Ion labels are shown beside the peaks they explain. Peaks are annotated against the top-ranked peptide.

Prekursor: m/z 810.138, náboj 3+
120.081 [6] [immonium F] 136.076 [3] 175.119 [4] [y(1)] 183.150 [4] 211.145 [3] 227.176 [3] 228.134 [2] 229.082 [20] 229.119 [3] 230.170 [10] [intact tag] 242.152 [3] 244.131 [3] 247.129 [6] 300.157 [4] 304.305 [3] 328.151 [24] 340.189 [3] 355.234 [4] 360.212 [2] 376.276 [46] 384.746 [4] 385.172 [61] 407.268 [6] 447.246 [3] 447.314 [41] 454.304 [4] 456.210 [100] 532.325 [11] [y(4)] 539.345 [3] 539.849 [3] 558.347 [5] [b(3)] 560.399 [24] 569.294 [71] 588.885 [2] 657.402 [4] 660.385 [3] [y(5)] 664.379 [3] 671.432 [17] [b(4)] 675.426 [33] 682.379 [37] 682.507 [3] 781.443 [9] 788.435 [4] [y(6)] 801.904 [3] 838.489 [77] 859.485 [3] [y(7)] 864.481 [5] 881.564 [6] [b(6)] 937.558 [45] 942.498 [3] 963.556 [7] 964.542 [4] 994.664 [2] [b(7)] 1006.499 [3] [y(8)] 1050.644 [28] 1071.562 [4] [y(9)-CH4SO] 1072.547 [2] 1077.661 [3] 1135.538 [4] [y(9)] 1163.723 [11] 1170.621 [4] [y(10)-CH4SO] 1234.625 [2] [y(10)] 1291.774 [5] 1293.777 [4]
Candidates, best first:
1. [TMT6plex]-TINIPLLTVVEM[Oxidation]AQQPFLR, 0.90
Mods: a TMT 6/10/11-plex tag on the N-terminus and oxidation on M12
Elemental formula: C108[13C]4H187N26[15N]O30S
Matched intensity: 10%
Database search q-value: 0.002
Protein match: Lysosome membrane protein 2 (Scarb2, P27615)
Measured neutral mass: 2427.392 Da

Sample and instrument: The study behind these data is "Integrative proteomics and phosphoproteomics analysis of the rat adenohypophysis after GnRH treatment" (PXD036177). The sample analysed here came from Rattus norvegicus. Sample conditions: material: adenohypophysis; multiplexed conditions: negative control and GnRH (gonadorelin) treated. The proteins had been digested by trypsin. Fragment spectra were generated by HCD and measured on Q Exactive HF.